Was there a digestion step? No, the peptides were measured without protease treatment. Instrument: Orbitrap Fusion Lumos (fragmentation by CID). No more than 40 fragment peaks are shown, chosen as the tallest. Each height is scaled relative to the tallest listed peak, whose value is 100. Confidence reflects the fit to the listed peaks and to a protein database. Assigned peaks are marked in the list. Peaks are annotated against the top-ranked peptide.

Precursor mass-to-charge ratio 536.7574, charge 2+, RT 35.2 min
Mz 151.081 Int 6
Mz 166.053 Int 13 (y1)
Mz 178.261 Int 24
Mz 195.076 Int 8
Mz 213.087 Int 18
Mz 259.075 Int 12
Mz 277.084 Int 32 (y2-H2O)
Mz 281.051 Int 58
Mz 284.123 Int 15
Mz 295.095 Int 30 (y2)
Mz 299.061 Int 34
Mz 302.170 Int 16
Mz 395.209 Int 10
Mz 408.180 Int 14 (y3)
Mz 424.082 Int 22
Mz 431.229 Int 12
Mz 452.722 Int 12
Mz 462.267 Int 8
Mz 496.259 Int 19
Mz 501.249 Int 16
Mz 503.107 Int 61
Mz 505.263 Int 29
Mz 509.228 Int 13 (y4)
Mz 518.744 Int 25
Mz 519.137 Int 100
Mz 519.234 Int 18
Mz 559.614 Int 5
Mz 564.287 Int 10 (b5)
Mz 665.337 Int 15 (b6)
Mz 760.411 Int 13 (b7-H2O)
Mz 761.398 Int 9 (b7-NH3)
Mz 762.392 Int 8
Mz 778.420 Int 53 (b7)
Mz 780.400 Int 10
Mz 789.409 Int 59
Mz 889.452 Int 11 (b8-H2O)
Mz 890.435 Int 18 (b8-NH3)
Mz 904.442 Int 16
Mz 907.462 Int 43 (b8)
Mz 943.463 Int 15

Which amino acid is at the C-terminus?
M (methionine).

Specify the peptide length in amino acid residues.
9 residues in total.

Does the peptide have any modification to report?
Yes (oxidation on M9).

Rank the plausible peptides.
QAHNLTIEM(+15.99) (near certain, 99%)
Likely co-fragmented peptide: APDPTESRSL (2+), giving b3 284.12, y4 462.27, y7 789.41, y8 904.44